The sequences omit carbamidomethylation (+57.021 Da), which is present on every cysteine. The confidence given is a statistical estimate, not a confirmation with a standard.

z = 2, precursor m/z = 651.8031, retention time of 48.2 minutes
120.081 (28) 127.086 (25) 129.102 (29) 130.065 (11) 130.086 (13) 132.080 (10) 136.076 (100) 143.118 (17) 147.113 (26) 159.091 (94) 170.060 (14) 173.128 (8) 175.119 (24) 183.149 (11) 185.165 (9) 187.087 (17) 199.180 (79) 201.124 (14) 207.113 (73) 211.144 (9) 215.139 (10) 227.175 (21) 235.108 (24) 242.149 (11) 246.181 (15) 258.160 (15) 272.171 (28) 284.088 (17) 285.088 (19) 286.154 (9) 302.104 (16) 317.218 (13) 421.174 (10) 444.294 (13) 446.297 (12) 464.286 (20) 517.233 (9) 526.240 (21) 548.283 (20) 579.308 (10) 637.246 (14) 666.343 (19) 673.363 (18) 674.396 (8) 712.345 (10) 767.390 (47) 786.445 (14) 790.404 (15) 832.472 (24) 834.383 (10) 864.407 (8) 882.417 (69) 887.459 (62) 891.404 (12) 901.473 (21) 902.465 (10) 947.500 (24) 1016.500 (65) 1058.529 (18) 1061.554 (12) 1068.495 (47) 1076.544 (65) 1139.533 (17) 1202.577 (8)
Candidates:
1. YAWDTSDFAVK: 99%
PTMs: none
Chemical formula: C61H83N13O19
Share of listed intensity explained: 44%
Observed mass: 1301.592 Da
Assigned peaks: Imm-F (120.081) | y1-H2O (129.102) | y1-NH3 (130.086) | Imm-Y (136.076) | y1 (147.113) | Imm-W (159.091) | a2 (207.113) | b2 (235.108) | y2 (246.181) | y3 (317.218) | int(SDFA) (421.174) | y4 (464.286) | y9-NH3^2 (526.240) | y5 (579.308) | y6 (666.343) | y7 (767.390) | y8-H2O (864.407) | y8 (882.417) | y9 (1068.495) | y10 (1139.533)

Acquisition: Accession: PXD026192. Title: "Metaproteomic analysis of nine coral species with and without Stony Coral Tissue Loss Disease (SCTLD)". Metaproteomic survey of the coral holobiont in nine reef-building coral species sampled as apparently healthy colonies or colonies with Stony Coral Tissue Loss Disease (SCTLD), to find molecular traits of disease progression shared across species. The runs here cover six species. Conditions of this sample: organism: Dichocoenia stokesii; material: coral nubbin (tissue with skeleton). Digestion enzyme: trypsin. Instrument of acquisition: Orbitrap Fusion Lumos.